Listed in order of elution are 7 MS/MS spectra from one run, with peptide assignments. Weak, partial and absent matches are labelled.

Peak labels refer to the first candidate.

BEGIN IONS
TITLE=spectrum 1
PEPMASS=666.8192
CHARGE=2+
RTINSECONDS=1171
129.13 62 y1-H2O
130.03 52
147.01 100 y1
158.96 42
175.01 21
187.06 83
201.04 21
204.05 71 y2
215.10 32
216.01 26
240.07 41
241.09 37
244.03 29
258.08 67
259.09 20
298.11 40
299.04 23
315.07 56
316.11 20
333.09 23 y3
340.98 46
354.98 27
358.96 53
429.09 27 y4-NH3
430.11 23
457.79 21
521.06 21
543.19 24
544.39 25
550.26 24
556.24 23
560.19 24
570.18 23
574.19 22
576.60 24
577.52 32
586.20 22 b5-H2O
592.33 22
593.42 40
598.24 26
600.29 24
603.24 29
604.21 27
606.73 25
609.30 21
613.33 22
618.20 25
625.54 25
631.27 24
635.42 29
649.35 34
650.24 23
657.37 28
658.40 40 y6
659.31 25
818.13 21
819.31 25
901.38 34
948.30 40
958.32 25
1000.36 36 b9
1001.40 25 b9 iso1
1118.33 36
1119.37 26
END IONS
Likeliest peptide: (+57.02)-SNDDDAIVIEGK (0.40)

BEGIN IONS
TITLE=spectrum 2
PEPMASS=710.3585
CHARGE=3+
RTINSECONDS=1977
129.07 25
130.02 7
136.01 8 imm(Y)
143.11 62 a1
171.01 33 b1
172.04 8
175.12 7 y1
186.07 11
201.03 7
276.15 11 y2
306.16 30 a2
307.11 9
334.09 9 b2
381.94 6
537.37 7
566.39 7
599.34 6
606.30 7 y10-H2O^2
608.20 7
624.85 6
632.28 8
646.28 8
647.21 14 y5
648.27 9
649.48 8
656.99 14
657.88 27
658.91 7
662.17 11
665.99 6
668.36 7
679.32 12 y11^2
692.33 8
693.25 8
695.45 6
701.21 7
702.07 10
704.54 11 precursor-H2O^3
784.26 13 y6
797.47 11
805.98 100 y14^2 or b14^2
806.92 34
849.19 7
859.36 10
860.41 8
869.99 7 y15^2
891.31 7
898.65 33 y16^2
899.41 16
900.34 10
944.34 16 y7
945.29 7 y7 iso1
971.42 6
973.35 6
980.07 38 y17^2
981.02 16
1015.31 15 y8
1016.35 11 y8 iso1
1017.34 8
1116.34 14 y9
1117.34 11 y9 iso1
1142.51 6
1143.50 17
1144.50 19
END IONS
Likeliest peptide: (+57.02)-IYGKPGVQLTAC(+57.02)HQNETR (0.85)
Error: +2.5 ppm

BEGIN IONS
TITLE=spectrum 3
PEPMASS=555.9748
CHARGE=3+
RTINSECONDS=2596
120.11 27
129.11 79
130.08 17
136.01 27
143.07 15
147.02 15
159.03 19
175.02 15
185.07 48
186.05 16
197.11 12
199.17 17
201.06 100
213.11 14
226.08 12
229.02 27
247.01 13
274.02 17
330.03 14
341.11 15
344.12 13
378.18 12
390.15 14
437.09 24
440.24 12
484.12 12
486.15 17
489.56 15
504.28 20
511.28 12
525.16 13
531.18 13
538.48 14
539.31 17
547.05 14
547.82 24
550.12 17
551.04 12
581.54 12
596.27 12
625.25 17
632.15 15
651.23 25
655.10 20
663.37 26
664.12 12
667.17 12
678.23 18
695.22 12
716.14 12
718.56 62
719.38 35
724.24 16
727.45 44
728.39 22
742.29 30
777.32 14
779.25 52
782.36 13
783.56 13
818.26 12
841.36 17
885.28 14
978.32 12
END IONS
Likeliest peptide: no confident match

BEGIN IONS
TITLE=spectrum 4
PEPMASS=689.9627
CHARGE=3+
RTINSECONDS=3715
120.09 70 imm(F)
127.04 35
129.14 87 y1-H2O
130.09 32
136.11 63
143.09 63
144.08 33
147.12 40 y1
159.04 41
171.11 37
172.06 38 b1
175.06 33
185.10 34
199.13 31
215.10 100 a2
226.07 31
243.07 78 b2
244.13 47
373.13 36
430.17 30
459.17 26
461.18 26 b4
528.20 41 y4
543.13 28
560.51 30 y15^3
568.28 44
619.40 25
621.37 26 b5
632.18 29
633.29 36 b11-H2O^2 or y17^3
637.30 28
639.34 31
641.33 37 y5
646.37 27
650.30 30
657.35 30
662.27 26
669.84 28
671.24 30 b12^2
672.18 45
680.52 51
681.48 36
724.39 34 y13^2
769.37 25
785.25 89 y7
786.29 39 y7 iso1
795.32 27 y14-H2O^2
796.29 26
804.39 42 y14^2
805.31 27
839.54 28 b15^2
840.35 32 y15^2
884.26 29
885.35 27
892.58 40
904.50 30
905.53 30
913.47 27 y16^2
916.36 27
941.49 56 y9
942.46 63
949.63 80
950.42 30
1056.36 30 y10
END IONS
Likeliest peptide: (+57.02)-NAFAC(+57.02)FDEDGVGSIHEDK (0.90)
Error: +1.1 ppm
Protein: EF-hand domain-containing protein (A0A913XN05)
Species: Exaiptasia diaphana

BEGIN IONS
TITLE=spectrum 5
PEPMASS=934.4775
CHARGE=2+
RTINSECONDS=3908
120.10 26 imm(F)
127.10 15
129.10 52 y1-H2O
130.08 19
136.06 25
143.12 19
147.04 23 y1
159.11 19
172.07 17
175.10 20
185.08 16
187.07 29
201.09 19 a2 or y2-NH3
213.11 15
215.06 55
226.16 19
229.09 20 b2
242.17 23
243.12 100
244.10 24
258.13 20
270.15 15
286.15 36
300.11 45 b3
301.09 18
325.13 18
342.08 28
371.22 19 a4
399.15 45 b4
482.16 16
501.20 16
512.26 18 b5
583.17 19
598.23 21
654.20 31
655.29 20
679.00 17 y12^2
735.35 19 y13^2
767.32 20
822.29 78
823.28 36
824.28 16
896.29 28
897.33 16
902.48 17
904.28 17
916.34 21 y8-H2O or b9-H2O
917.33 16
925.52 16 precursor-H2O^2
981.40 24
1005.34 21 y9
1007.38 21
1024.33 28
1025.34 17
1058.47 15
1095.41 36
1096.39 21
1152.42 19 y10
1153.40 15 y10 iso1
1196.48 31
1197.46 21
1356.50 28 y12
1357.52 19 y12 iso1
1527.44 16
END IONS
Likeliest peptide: EVAVIGFFADKESE(+57.02)AAK (0.15); or EVAVIGFFADKE(+57.02)SEAAK (0.10); or EVAVIGFFAD(+57.02)KESEAAK (0.10)

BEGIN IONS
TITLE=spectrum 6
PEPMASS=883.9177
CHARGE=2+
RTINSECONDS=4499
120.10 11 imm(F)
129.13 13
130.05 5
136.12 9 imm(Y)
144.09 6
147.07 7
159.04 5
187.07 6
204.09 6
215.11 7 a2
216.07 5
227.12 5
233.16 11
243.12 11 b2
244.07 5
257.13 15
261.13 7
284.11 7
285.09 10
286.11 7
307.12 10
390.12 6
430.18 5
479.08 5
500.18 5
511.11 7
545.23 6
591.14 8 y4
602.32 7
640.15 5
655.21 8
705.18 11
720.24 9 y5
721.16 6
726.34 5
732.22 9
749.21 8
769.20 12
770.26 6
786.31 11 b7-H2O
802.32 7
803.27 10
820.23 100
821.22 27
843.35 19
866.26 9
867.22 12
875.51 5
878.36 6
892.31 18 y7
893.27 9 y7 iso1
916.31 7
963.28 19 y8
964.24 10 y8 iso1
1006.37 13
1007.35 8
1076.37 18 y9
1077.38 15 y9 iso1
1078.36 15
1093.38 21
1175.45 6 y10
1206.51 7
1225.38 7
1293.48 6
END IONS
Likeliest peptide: LEYDAVLAGDED(+57.02)PFR (0.30); or LEYDAVLAGDE(+57.02)DPFR (0.05)

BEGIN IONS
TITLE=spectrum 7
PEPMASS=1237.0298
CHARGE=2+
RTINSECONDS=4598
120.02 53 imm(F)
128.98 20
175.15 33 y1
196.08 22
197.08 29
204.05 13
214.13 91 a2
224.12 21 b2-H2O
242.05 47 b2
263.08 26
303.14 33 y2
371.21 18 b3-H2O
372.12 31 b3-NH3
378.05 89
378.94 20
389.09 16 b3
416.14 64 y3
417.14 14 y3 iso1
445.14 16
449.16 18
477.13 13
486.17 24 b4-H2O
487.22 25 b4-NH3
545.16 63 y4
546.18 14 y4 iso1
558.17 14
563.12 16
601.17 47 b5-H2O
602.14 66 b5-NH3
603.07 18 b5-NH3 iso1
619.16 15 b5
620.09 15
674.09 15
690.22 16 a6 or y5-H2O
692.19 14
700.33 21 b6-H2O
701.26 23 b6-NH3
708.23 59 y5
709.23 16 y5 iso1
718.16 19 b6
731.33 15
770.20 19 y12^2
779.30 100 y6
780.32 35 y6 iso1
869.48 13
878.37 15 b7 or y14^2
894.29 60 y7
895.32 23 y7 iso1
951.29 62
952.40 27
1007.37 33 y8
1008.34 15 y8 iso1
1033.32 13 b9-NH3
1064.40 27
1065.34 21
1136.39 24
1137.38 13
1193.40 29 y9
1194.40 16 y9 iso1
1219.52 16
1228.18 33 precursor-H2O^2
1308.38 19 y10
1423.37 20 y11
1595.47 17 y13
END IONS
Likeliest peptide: QIFDDVC(+57.02)GDDDE(+57.02)IDAYELQR (0.25); or QIFDDVC(+57.02)GDDD(+57.02)EIDAYELQR (0.25); or QIFDDVC(+57.02)GDDDEID(+57.02)AYELQR (0.20)

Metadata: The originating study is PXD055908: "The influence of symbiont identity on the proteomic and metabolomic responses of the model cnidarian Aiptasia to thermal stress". Sample organism: Exaiptasia diaphana. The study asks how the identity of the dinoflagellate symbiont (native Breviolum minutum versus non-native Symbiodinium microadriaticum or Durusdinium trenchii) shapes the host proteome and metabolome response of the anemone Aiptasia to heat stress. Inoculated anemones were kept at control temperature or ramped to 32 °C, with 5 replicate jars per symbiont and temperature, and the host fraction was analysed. Proteins were cut into peptides with trypsin. Instrument = Orbitrap Fusion Lumos; fragmentation = HCD. The fragment scans are low resolution (about ±0.5 m/z).